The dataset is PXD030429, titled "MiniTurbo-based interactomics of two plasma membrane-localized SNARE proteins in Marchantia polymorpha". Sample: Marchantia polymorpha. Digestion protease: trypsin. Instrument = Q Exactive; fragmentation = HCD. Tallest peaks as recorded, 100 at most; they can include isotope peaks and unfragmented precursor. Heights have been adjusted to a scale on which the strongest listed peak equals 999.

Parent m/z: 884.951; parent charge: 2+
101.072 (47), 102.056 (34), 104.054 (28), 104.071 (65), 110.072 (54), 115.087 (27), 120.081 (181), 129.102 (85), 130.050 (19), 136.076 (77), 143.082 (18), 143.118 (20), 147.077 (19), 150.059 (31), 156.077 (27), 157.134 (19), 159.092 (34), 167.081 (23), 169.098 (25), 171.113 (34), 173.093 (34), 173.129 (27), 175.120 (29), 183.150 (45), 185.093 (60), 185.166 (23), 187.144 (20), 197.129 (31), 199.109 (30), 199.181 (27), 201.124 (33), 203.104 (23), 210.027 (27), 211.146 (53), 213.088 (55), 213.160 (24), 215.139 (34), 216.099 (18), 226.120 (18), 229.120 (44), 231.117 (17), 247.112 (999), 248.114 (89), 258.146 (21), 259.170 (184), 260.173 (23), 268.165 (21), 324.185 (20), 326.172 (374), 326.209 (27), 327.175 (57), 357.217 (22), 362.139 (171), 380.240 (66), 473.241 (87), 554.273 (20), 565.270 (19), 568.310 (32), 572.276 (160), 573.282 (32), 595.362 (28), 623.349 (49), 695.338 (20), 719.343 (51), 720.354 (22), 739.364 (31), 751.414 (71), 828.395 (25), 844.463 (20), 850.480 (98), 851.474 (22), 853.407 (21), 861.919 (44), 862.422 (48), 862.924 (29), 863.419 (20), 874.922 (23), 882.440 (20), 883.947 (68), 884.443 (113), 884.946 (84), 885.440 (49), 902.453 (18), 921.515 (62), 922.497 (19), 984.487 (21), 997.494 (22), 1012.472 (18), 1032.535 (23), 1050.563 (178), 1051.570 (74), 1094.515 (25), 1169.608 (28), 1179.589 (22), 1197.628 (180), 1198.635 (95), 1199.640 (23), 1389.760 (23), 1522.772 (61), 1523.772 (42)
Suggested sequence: LTTLGHQVAEFPLDPM
Estimated confidence: very high
Runners-up: nothing close
Share of listed intensity explained: 68% | Cleavages seen: 10 of 15 | Observed mass: 1767.887 Da | Peptide ends: one end was not made by the enzyme | Order not shown by the fragments: L1-T2, T3-H6, P12-L13
Assigned peaks: 150.059 y(1), 247.112 y(2), 362.139 y(3), 572.276 y(5), 719.343 y(6), 215.139 b(2), 623.349 b(6), 751.414 b(7), 850.480 b(8), 921.515 b(9), 1050.563 b(10), 1197.628 b(11), 1522.772 b(14), 554.273 y(5)-H2O, 197.129 b(2)-H2O, 1032.535 b(10)-H2O, 1389.760 b(13)-H2O, 187.144 a(2), 884.946 precursor²⁺, 143.118 internal-LG-CO, 171.113 internal-LG, 183.150 internal-PL-CO, 185.093 internal-DP-CO, 201.124 internal-LD-CO, 203.104 internal-TT, 211.146 internal-PL, 213.088 internal-DP, 229.120 internal-LD, 326.172 internal-PLD, 473.241 internal-FPLD, 101.072 Imm-Q, 102.056 Imm-E, 104.054 Imm-M, 110.072 Imm-H, 120.081 Imm-F, 248.114 y(2) 13C, 327.175 internal-PLD 13C, 573.282 y(5) 13C, 885.440 precursor²⁺ 13C, 1051.570 b(10) 13C, 1198.635 b(11) 13C, 1199.640 b(11) 13C2, 1523.772 b(14) 13C